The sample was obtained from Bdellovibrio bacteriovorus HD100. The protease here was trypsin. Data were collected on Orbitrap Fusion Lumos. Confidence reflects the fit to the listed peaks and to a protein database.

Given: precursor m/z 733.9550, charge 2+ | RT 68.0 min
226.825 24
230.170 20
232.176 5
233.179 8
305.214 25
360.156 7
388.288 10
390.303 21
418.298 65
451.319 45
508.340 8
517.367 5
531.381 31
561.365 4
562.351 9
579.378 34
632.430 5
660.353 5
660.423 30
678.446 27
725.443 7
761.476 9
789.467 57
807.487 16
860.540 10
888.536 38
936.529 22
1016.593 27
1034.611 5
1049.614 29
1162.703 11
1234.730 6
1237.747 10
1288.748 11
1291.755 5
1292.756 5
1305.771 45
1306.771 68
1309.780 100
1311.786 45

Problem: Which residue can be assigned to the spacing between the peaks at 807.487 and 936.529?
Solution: Gap 129.042: glutamate (E), residue mass 129.043.

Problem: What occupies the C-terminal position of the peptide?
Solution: K, lysine.

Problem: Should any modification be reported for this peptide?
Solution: Yes, this peptide carries a TMTpro tag on the N-terminus and a TMTpro tag on K7.

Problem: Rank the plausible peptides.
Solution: [TMTpro]-LLEEVQK[TMTpro]
P(correct): 99%
Lower-ranked matches: none found

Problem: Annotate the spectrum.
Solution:
mz,ion
451.32,y1
579.38,y2
678.45,y3
807.49,y4
936.53,y5
1049.61,y6
418.30,b1
531.38,b2
660.42,b3
789.47,b4
888.54,b5
1016.59,b6
561.37,y2-18
562.35,y2-17
390.30,a1
632.43,a3
761.48,a4
860.54,a5
725.44,parent-17(2+)
305.21,cleaved tag

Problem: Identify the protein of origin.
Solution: Quinolinate synthase (nadA, Q6MH28), residues 217 to 223.

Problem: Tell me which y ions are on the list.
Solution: y1, y2, y3, y4, y5 and y6.

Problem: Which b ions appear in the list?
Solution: b1, b2, b3, b4, b5 and b6.